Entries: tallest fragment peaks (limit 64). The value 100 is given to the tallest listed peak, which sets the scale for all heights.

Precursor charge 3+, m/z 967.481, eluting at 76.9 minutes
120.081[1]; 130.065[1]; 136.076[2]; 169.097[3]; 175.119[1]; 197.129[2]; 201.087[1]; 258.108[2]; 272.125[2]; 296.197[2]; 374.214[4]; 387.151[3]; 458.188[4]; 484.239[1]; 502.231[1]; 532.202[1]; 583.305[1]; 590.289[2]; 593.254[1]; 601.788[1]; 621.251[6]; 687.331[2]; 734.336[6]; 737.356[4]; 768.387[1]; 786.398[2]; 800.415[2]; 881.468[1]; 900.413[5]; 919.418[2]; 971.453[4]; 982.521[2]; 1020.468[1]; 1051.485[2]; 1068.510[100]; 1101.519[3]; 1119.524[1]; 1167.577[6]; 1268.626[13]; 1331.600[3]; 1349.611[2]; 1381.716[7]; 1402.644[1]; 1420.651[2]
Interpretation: ADAEAYLGQTVTEAVITVPAYFTDAQR
How sure: 99%
Lower-ranked matches: nothing close
Intensity explained: 91%
Bond coverage: 20 of 26
Measured neutral mass: 2899.421 Da
Order taken from the database: A1-A3, G8-Q9, T12-E13, T23-D24, A25-Q26
Annotation: imm F (120.081); imm Y (136.076); internal-PA (169.097); y1 (175.119); internal-VP (197.129); internal-AE (201.087); b3 (258.108); internal-AEA (272.125); y3 (374.214); b4 (387.151); b5 (458.188); y5 (590.289); a6 (593.254); b6 (621.251); b7 (734.336); y6 (737.356); y7 (900.413); b9 (919.418); y8 (971.453); b10 (1020.468); y9-NH3 (1051.485); y9 (1068.510); b11-H2O (1101.519); b11 (1119.524); y10 (1167.577); y11 (1268.626); b13-H2O (1331.600); b13 (1349.611); y12 (1381.716); b14-H2O (1402.644); b14 (1420.651)

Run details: The protein sample was treated with trypsin for digestion. MS/MS acquired on Orbitrap Exploris 480.